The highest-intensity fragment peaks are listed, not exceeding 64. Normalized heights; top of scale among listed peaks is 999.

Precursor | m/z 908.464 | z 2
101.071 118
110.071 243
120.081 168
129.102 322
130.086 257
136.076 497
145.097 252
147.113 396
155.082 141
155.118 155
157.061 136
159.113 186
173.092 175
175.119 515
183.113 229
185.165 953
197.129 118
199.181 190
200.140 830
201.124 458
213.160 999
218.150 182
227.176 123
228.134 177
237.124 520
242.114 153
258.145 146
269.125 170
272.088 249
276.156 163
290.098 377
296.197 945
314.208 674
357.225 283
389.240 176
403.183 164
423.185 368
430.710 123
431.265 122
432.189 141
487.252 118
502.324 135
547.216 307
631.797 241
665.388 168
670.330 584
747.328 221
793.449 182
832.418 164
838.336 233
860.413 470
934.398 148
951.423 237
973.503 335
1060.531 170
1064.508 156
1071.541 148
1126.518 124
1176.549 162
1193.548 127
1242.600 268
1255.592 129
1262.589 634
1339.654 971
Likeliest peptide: LVTYPGNYDQYLLEK 0.99
Modified residues: none
Formula: C85H126N18O26
Theoretical neutral mass: 1814.9091 Da
Bonds covered: 11 of 14
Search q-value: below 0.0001
Residues whose order the peaks leave open: L1-V2, G6-N7, Y8-D9
Assigned peaks:
101.071 118 imm. Q
110.071 243 ?
120.081 168 ?
129.102 322 y(1)-H2O
130.086 257 y(1)-NH3
136.076 497 imm. Y
145.097 252 ?
147.113 396 y(1)
155.082 141 int(PG)
155.118 155 ?
157.061 136 ?
159.113 186 ?
173.092 175 ?
175.119 515 ?
183.113 229 int(VT-H2O)
185.165 953 a(2)
197.129 118 ?
199.181 190 int(LL-CO)
200.140 830 ?
201.124 458 int(VT)
213.160 999 b(2)
218.150 182 ?
227.176 123 int(LL)
228.134 177 ?
237.124 520 ?
242.114 153 ?
258.145 146 y(2)-H2O
269.125 170 int(PGN)
272.088 249 ?
276.156 163 y(2)
290.098 377 ?
296.197 945 b(3)-H2O
314.208 674 b(3)
357.225 283 ?
389.240 176 y(3)
403.183 164 ?
423.185 368 ?
430.710 123 ?
431.265 122 ?
432.189 141 int(YPGN)
487.252 118 ?
502.324 135 y(4)
547.216 307 int(PGNYD)
631.797 241 ?
665.388 168 y(5)
670.330 584 y(11)++
747.328 221 ?
793.449 182 y(6)
832.418 164 ?
838.336 233 ?
860.413 470 ?
934.398 148 ?
951.423 237 ?
973.503 335 ?
1060.531 170 ?
1064.508 156 ?
1071.541 148 y(8)
1126.518 124 ?
1176.549 162 ?
1193.548 127 ?
1242.600 268 y(10)
1255.592 129 ?
1262.589 634 ?
1339.654 971 y(11)

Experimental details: Digestion: trypsin. Fragmented by HCD.